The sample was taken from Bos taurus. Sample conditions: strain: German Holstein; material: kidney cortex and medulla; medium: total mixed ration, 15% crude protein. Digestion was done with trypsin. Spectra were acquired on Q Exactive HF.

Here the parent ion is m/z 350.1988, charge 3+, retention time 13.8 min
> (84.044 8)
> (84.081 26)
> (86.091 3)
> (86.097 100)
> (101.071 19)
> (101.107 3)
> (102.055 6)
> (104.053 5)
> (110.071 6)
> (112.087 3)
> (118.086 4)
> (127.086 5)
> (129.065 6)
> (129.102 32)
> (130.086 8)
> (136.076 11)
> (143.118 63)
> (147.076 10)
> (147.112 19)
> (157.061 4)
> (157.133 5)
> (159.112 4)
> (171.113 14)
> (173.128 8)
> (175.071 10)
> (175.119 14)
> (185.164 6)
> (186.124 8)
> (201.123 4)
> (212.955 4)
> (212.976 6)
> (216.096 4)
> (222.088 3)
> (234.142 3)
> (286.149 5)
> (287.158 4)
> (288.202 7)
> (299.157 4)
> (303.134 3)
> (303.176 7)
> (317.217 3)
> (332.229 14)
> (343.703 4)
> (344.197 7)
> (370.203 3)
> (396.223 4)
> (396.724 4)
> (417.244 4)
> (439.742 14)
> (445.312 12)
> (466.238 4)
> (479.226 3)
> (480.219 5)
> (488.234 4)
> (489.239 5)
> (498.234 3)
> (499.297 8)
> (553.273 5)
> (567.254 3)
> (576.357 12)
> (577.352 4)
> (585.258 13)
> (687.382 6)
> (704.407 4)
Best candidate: AVSSQMIGKK (prob. 99%)
Chemical formula: C44H81N13O14S | Bonds covered: 7 of 9 | Measured neutral mass: 1047.575 Da | Residues whose order the peaks leave open: A1-V2, G8-K9
Identified fragments: 147.112 = y1; 332.229 = y3; 445.312 = y4; 576.357 = y5; 704.407 = y6; 396.223 = y7 2+; 439.742 = y8 2+; 171.113 = b2; 129.102 = y1-H2O; 130.086 = y1-NH3; 687.382 = y6-NH3; 143.118 = a2; 344.197 = precursor-H2O 3+; 147.076 = internal SS-CO; 157.061 = internal SS-H2O; 175.071 = internal SS; 186.124 = internal GK; 216.096 = internal SQ; 84.044 = immonium Q-NH3; 84.081 = immonium K-NH3; 86.097 = immonium L/I; 101.071 = immonium Q; 101.107 = immonium K; 104.053 = immonium M; 396.724 = y7 2+ isotope